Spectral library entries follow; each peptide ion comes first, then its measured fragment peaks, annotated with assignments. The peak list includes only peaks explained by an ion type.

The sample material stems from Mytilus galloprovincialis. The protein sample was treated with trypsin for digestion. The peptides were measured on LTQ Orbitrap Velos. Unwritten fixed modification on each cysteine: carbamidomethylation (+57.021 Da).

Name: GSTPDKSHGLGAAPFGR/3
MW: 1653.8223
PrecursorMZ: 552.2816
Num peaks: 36
120.0810 119 imm F
143.1180 139 int. GL-28
158.0920 277 y1-17
167.0910 128 int. HG-28
171.1130 209 int. GL
175.1190 461 y1
185.0920 201 int. PD-28
195.0870 246 int. HG
200.1020 133 int. GAA
213.0870 208 int. PD
215.1140 129 y2-17
217.1330 440 int. PF-28
225.0980 293 int. SH
228.0980 425 b3-18
228.1350 156 int. GLG
238.6350 275 y4^2
245.1290 122 int. PF
362.1810 115 y3-17
379.2080 139 y3
405.6920 117 b8^2
434.2020 150 b9^2
459.2330 133 y4-17
470.5790 115 y14^3
476.2600 789 y4
491.7650 119 y10^2
547.3010 359 y5
599.3280 135 y12^2
618.3350 185 y6
622.2950 109 int. PDKSHG
656.8440 169 y13^2
675.3570 999 y7
705.3680 721 y14^2
788.4400 215 y8
845.4630 589 y9
982.5160 157 y10
1069.5450 158 y11
Posterior probability: 99%

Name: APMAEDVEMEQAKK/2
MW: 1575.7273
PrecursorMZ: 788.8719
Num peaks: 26
129.1020 392 y1-18
141.1020 640 a2
147.1120 91 y1
169.0970 999 b2
275.2070 240 y2
282.1270 395 b3-18
300.1370 601 b3
316.1130 493 int. AED
326.1320 160 int. EDV-18
332.1280 91 int. MAE
344.1450 245 int. EDV
346.2440 132 y3
371.1730 148 b4
389.1500 165 int. MEQ
429.1790 188 int. PMAE
447.1520 122 int. MAED
457.2730 109 y4-17
474.3060 135 y4
544.2070 201 int. PMAED
603.3460 121 y5
734.3890 98 y6
863.4150 107 y7
962.5010 92 y8
1206.5710 151 y10
1277.6030 158 y11
1408.6670 88 y12
Posterior probability: 99%

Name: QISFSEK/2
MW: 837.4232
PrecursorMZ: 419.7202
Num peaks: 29
120.0810 181 imm F
129.1020 162 y1-18
130.0860 166 y1-17
147.1130 294 y1
201.1230 39 int. IS
207.1130 783 int. SF-28
214.1550 277 a2
224.1390 171 b2-18
225.1240 86 b2-17
235.1070 189 int. SF
242.1500 39 b2
258.1450 218 y2-18
276.1550 112 y2
290.1420 27 y5-18^2
299.1470 71 y5^2
304.1290 75 int. SFS-18
311.1710 135 b3-18
312.1540 74 b3-17
322.1390 45 int. SFS
345.1770 36 y3-18
363.1870 448 y3
410.7130 999 precursor-18^2
458.2390 34 b4-18
510.2550 164 y4
545.2720 35 b5-18
579.2760 41 y5-18
597.2880 705 y5
674.3120 51 b6-18
710.3710 44 y6
Posterior probability: 99%

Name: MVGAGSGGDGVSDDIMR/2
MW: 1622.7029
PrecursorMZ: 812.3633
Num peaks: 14
175.1190 430 y1
186.0870 102 int. GAG
203.1220 999 a2
230.0780 81 int. GGD
231.1170 140 b2
288.1380 184 b3
289.1310 151 y2-17
318.0930 118 int. SDD
419.2440 203 y3
534.2750 203 y4
736.3410 192 y6
892.4240 145 y8
1121.4871 85 y11
1265.5630 157 y13
Posterior probability: 99%

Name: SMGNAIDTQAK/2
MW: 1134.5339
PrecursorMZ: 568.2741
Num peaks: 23
129.1020 135 y1-18
130.0860 88 y1-17
147.1120 180 y1
191.0850 999 a2
200.1390 54 y2-18
201.1230 66 y2-17
218.1500 285 y2
219.0800 229 b2
243.1080 350 int. GNA
258.0910 54 b3-18
276.1010 75 b3
300.1550 55 int. AID
301.1500 39 int. TQA
303.1110 49 int. MGN
328.1970 118 y3-18
329.1810 239 y3-17
346.2080 60 y3
447.2550 161 y4
562.2820 206 y5
675.3650 142 y6
746.4030 83 y7
900.4430 42 y9-17
917.4660 193 y9
Posterior probability: 99%